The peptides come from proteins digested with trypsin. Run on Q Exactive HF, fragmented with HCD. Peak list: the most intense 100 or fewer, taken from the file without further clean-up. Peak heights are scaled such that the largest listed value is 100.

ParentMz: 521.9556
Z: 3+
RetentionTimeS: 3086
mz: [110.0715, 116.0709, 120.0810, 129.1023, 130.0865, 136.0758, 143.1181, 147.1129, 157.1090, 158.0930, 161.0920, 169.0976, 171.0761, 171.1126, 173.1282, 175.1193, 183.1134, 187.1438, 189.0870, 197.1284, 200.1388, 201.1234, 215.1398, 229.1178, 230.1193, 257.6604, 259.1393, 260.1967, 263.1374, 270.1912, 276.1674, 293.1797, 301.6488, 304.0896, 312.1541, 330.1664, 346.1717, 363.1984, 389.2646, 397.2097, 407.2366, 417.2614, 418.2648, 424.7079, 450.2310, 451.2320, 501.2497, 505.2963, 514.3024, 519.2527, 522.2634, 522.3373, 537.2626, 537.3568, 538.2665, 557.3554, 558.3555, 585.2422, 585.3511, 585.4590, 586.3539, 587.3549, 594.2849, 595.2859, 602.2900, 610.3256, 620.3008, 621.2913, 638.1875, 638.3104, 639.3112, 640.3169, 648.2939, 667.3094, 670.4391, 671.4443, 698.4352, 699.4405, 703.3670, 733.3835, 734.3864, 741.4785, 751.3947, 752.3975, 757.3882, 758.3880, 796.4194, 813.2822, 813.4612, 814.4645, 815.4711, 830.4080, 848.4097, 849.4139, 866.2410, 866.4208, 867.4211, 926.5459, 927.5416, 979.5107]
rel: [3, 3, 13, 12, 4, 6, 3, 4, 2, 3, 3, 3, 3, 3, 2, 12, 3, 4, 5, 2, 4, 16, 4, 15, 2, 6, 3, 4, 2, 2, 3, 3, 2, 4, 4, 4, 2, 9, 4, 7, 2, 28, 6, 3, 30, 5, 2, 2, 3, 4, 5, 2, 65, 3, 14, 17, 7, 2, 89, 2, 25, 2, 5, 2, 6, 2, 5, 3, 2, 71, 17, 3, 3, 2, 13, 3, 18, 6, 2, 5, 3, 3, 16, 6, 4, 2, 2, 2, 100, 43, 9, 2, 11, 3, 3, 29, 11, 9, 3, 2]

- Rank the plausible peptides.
  RIFPAIDLTSSSTR
Estimated probability: 99%

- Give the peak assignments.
  imm. F (120.0810); y1-H2O (157.1090); y1-NH3 (158.0930); internal-TS-CO (161.0920); internal-PA (169.0976); internal-TS-H2O (171.0761); y1 (175.1193); internal-LT-CO (187.1438); internal-TS (189.0870); internal-LT-H2O (197.1284); internal-ID-CO (201.1234); internal-LT (215.1398); internal-ID (229.1178); internal-ID M+1 (230.1193); b4^2 (257.6604); y2-NH3 (259.1393); b2 (270.1912); y2 (276.1674); b5^2 (293.1797); internal-DLT-H2O (312.1541); internal-DLT (330.1664); y3-NH3 (346.1717); y3 (363.1984); a3 (389.2646); internal-PAID (397.2097); b7^2 (407.2366); b3 (417.2614); b3 M+1 (418.2648); y8-H2O^2 (424.7079); y4 (450.2310); y4 M+1 (451.2320); b9-H2O^2 (505.2963); b9^2 (514.3024); y5-H2O (519.2527); y5 (537.2626); y5 M+1 (538.2665); a5 (557.3554); a5 M+1 (558.3555); b5 (585.3511); b5 M+1 (586.3539); b5 M+2 (587.3549); y6-H2O (620.3008); y6 (638.3104); y6 M+1 (639.3112); y6 M+2 (640.3169); a6 (670.4391); a6 M+1 (671.4443); b6 (698.4352); b6 M+1 (699.4405); y7-H2O (733.3835); y7-H2O M+1 (734.3864); y7 (751.3947); y7 M+1 (752.3975); b7 (813.4612); b7 M+1 (814.4645); b7 M+2 (815.4711); y8-H2O (848.4097); y8-H2O M+1 (849.4139); y8 (866.4208); y8 M+1 (867.4211); b8 (926.5459); b8 M+1 (927.5416); y9 (979.5107)

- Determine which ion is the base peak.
  m/z 813.4612 is identified as b7, representing the first 7 residues (RIFPAID), charge 1+.